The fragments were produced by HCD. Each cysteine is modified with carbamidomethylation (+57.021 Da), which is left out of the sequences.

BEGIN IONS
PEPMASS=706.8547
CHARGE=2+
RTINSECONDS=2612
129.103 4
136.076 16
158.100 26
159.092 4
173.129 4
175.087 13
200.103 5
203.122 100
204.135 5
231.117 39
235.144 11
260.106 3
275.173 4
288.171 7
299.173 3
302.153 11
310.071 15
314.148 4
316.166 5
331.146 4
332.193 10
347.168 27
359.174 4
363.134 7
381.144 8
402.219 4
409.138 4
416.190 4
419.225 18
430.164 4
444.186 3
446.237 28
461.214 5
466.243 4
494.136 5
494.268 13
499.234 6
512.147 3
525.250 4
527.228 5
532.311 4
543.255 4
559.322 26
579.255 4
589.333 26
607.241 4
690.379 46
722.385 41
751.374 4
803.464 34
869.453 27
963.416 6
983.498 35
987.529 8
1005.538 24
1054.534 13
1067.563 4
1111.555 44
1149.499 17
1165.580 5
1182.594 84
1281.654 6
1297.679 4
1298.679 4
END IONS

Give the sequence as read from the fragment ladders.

Given a precursor m/z of 706.8547 and a charge of 2+, the neutral mass equals 1411.695 Da.

For the y series, read from the C-terminus and start from water plus a proton (19.018):
y 347.168: +328.150 = a gap (residues unknown)
y 446.237: +99.069 = V
y 559.322: +113.085 = L/I
y 722.385: +163.063 = Y
y 869.453: +147.068 = F
y 983.498: +114.045 = N
y 1054.534: +71.036 = A
y 1111.555: +57.021 = G
y 1182.594: +71.039 = A
y 1281.654: +99.060 = V
MH+ minus the last y ion: 131.05 = M

b ions, from the N-terminus, starting at a proton (1.007):
b2 231.117: +230.110 = tentatively E + T, or M + V, order unknown
b3 302.153: +71.036 = A
b4 359.174: +57.021 = G

So far the sequence reads MVAGANFYLV[328.150 Da], with masses in place of the unread parts. Read L as L or I.

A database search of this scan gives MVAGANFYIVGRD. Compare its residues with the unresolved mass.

GRD accounts for the 328.150 gap (calc. 328.150).
Its calculated mass is 1411.692 Da, and the precursor gives 1411.695.

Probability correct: 0.99
Peak assignments: immonium Y 136.076, internal AGA 200.103, a2+ 203.122, b2+ 231.117, internal VAGA 299.173, b3+ 302.153, internal AGAN 314.148, y3+ 347.168, b4+ 359.174, y4+ 446.237, b6-NH3+ 527.228, y5+ 559.322, y6+ 722.385, y7+ 869.453, y8+ 983.498, y9+ 1054.534, y10+ 1111.555, y11+ 1182.594, y12+ 1281.654